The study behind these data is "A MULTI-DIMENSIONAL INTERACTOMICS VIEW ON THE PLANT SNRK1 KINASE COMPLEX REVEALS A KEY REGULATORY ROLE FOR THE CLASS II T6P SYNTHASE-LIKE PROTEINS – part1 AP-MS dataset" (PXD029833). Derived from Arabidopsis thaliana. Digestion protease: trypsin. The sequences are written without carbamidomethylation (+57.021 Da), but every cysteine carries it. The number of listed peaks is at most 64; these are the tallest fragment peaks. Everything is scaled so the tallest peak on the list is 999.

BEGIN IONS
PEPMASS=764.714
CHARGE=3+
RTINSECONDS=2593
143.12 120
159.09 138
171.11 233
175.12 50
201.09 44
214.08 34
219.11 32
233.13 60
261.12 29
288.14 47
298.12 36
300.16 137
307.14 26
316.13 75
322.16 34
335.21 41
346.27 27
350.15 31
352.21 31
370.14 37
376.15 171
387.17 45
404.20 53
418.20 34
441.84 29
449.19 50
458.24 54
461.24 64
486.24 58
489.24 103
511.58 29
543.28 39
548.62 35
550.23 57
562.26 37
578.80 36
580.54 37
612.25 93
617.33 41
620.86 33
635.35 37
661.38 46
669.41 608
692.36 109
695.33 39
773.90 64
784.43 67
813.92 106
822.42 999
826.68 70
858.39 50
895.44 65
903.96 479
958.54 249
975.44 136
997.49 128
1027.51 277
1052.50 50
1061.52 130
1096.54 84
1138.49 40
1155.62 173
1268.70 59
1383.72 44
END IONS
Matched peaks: 175.12 y1+ +R | 669.41 y6+ | 335.21 y6++ | 784.43 y7+ +D | 1027.51 y9+ +NE | 1155.62 y10+ +K | 1268.70 y11+ +I | 1383.72 y12+ +D | 692.36 y12++ | 773.90 y13++ +Y | 822.42 y14++ +P | 903.96 y15++ +Y | 1061.52 y17++ +EW | 171.11 b2+ +VA | 300.16 b3+ +E | 486.24 b4+ +W | 813.92 y14-NH3++ | 895.44 y15-NH3++ | 143.12 a2+ | 458.24 a4+ | 201.09 int(AE) | 233.13 int(YP-CO) | 261.12 int(YP) | 288.14 int(EW-CO) | 298.12 int(EW-H2O) | 316.13 int(EW) | 322.16 int(WY-CO) | 350.15 int(WY) | 376.15 int(PYD) | 387.17 int(AEW) | 489.24 int(PYDI) | 550.23 int(AEWY) | 617.33 int(PYDIK)
Leading candidate: VAEWYPYDIKNEDPNVLAR (very high)
Modifications: none | Share of listed intensity explained: 72% | Measured neutral mass: 2291.120 Da | Order not shown by the fragments: V1-A2, N11-E12, P14-A18